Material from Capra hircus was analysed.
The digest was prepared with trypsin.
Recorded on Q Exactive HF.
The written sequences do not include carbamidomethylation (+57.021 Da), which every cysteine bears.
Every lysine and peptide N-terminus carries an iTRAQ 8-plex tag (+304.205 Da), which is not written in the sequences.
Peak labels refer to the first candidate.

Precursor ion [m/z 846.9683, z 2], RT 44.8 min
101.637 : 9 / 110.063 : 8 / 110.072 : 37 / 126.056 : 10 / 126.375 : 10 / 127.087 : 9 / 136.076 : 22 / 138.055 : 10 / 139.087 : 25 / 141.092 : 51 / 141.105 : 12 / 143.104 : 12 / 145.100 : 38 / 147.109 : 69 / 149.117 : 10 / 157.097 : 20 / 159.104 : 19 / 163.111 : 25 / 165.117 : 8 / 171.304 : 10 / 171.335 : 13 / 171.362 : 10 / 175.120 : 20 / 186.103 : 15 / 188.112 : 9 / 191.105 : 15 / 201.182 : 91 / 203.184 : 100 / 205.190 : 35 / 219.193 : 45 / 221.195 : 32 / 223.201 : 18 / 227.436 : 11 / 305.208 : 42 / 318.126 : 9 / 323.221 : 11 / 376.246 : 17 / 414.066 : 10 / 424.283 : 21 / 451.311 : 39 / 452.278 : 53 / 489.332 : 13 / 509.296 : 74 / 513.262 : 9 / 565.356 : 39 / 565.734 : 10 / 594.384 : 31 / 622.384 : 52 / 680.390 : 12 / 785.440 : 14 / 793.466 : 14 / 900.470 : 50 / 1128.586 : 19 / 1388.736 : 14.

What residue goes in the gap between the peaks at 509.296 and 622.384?
Spacing 113.088 -> leucine or isoleucine (L/I), residue mass 113.084.

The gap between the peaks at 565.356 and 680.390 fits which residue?
The difference is 115.034, which corresponds to aspartate (D), residue mass 115.027.

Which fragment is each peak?
136.076: imm Y | 305.208: tag ion | 424.283: a(1) | 451.311: y(1) | 452.278: b(1) | 509.296: b(2) | 565.356: y(2) | 594.384: a(3) | 622.384: b(3) | 680.390: y(3) | 785.440: b(4) | 793.466: y(4) | 900.470: b(5) | 1128.586: b(7)

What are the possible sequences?
1) FGIYDIDNK	99%

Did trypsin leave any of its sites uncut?
Zero.

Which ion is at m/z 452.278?
The ion b(1) gives the peak at m/z 452.278; it corresponds to the first residue (F), charge 1+.

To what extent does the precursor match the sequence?
The theoretical m/z is 846.9745, which gives an error of -7.3 ppm.

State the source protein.
Copine-1 (A0A8C2SED0), residues 76 to 84; it is shared, with other genes numbering 6.